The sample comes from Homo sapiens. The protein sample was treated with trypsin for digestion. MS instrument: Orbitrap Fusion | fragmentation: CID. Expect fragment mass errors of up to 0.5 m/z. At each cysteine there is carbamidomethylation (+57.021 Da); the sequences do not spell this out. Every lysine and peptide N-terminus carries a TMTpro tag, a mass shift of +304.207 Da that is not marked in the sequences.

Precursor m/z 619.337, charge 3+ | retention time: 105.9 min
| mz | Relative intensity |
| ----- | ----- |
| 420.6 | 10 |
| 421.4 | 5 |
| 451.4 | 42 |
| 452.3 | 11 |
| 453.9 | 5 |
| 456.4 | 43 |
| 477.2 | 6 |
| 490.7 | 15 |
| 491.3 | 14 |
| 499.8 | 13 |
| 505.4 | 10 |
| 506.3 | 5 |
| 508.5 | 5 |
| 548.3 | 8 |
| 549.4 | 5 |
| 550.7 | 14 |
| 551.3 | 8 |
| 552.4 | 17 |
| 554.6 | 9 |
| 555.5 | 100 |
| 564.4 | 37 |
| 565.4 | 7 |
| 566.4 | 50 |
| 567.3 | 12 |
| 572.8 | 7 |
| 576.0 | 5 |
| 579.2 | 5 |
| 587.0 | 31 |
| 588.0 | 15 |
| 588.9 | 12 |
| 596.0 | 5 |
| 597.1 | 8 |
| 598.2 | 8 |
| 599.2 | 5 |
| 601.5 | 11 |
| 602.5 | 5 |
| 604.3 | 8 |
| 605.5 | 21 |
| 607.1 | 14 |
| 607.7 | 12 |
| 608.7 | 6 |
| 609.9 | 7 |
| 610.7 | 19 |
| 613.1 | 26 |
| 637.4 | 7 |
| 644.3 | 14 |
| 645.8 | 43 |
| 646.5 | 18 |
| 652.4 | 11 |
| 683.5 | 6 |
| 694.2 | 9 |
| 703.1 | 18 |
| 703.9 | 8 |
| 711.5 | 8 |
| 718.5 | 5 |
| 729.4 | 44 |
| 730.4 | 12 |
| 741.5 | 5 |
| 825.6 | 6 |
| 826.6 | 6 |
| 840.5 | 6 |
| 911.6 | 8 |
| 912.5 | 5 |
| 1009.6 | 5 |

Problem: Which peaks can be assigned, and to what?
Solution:
- b2 or b8-H2O^2+, 555.5
- y2, 566.4
- y3, 729.4
- b9^2+, 645.8
- b6^2+, 456.4
- y1, 451.4
- b8^2+, 564.4
- b7^2+ or y6-H2O^2+, 499.8
- y8^2+, 607.7
- y3 isotope, 730.4
- y2 isotope, 567.3
- y1 isotope, 452.3
- y2-H2O, 548.3
- b6, 911.6
- b6 isotope, 912.5
- b4, 741.5

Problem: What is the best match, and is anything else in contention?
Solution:
1. SYSVVASEYDK: 99%

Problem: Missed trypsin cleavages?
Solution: Count: 0.

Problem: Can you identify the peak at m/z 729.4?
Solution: The ion observed at m/z 729.4 is y3. It represents the last 3 residues (YDK), charge 1+.

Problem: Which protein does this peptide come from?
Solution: E3 ubiquitin-protein ligase MYCBP2 (MYCBP2, O75592), residues 3476 to 3486.